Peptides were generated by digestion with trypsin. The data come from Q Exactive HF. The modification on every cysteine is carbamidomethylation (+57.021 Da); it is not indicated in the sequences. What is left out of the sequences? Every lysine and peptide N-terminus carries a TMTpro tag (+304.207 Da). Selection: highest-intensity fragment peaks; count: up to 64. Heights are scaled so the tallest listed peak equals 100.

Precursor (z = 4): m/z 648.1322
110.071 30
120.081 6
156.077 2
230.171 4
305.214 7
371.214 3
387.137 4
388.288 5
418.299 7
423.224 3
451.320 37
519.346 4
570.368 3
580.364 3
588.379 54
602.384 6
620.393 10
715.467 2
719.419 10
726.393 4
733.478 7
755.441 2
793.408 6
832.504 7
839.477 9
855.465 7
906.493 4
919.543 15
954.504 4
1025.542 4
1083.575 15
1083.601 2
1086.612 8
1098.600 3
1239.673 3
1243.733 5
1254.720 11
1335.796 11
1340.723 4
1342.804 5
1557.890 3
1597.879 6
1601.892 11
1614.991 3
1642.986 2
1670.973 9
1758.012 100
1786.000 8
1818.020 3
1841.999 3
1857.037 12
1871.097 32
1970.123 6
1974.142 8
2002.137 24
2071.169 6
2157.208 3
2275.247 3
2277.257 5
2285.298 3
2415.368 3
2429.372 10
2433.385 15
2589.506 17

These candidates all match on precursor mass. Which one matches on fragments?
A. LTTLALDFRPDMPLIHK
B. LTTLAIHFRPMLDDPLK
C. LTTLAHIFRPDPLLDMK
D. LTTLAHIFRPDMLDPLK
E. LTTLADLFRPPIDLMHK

Candidate E, LTTLADLFRPPIDLMHK.

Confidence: 0.99
Peak assignments: imm H = 110.071; imm F = 120.081; intact tag = 305.214; b1 = 418.299; internal PPID = 423.224; y1 = 451.320; b2 = 519.346; y2-H2O = 570.368; y2 = 588.379; b3-H2O = 602.384; b3 = 620.393; b4-H2O = 715.467; y3 = 719.419; b4 = 733.478; y4 = 832.504; b6 = 919.543; y16^2+ = 1086.612; y8 = 1254.720; b9 = 1335.796; y10 = 1557.890; a12 = 1614.991; b12 = 1642.986; y11 = 1670.973; b13 = 1758.012; y12 = 1786.000; y13 = 1857.037; b14 = 1871.097; y14 = 1970.123; a15 = 1974.142; b15 = 2002.137; y15 = 2071.169; precursor = 2589.506